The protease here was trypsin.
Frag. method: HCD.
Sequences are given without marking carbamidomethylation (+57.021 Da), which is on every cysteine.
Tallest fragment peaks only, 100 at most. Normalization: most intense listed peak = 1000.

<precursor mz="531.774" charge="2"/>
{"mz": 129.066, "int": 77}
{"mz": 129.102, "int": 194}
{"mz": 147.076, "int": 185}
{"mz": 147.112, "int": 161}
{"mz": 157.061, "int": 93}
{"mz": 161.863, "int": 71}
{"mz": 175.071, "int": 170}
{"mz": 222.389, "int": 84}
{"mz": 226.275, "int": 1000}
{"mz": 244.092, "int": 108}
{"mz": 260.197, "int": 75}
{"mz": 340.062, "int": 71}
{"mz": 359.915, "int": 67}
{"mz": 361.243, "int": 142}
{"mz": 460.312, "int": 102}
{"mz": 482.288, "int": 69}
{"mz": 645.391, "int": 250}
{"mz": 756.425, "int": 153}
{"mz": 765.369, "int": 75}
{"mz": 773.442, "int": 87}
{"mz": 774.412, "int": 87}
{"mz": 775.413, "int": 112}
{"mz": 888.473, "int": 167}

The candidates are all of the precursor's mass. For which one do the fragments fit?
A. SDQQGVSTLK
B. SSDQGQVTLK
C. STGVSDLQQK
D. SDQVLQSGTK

B, peptide SSDQGQVTLK.

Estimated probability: 99%
Ions assigned:
* 129.10 = y1-H2O
* 147.08 = a2
* 147.11 = y1
* 157.06 = b2-H2O
* 175.07 = b2
* 244.09 = DQ internal
* 260.20 = y2
* 361.24 = y3
* 460.31 = y4
* 645.39 = y6
* 756.43 = y7-NH3
* 773.44 = y7
* 888.47 = y8